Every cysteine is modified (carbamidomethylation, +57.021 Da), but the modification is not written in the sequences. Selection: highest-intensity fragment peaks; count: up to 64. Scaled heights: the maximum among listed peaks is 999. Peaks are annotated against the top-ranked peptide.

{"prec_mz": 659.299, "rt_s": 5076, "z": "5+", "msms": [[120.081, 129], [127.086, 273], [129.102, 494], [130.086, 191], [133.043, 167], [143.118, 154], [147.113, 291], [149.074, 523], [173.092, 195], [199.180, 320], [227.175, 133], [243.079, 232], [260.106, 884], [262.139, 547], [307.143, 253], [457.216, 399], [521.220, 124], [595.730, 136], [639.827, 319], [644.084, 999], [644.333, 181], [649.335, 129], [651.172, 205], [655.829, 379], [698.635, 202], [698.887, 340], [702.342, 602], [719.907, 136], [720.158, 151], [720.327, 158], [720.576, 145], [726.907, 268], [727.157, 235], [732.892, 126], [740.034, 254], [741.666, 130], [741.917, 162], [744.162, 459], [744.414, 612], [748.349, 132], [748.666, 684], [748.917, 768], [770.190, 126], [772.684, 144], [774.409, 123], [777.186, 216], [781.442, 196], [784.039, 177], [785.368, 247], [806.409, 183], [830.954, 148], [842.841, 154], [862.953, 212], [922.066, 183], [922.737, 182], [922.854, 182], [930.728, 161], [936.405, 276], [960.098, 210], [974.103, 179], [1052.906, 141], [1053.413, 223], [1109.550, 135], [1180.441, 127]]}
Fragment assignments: {"y1 +K": 147.113, "y2 +D": 262.139, "y5 +SGD": 521.220, "y10": 1180.441, "y14^2+": 842.841, "y15^2+ +C": 922.854, "y17^2+ +PY": 1052.906, "y22^3+": 936.405, "y23^3+ +L": 974.103, "b2 +MQ": 260.106, "y1-H2O": 129.102, "y1-NH3": 130.086, "b2-NH3": 243.079, "immonium F": 120.081, "immonium C(cam)": 133.043, "y17^2+ isotope": 1053.413}
Plausible peptides:
  MQILVERFK[+43.0058]PYCNFDKYDEDHSGDDK (confidence 0.35)

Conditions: The protein sample was treated with trypsin for digestion. Note that the data were acquired on Orbitrap Exploris 480 with HCD fragmentation.